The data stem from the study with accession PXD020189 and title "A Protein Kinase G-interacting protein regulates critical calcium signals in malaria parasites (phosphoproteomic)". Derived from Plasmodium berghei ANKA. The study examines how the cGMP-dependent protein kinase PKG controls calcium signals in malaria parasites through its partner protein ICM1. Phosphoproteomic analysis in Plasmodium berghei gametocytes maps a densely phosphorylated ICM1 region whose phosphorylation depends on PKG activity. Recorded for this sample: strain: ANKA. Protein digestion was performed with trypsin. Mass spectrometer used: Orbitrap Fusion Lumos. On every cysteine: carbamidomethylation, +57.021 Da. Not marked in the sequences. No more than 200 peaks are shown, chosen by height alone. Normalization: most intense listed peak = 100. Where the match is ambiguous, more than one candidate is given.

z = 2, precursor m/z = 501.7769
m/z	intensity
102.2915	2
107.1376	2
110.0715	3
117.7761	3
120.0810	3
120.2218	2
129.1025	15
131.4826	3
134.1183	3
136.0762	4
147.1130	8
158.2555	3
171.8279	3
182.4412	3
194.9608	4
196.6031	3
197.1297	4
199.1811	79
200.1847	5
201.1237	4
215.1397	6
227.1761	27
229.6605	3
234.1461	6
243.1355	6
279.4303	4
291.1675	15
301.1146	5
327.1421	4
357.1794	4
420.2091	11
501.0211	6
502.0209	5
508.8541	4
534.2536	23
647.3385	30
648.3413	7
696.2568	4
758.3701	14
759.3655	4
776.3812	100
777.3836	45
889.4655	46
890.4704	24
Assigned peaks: y1 +K 147.11, y2 +S 234.15, y3 +G 291.17, y4 +E 420.21, y5 +N 534.25, y6 +I 647.34, y7 +E 776.38, y8 +L 889.47, b2 +IL 227.18, y1-18 129.10, y7-18 758.37, a2 199.18, internal LE-28 215.14, internal LE 243.14, internal NEG 301.11, internal EIN 357.18, a2 isotope 200.18, y6 isotope 648.34, y7 isotope 777.38, y8 isotope 890.47
Ranked matches:
1. ILEINEGSK (prob. 0.99)
Mods: none; Monoisotopic mass: 1001.5393 Da; Share of listed intensity explained: 85%; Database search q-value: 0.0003; Precursor neutral mass: 1001.539 Da; Residues whose order the peaks leave open: none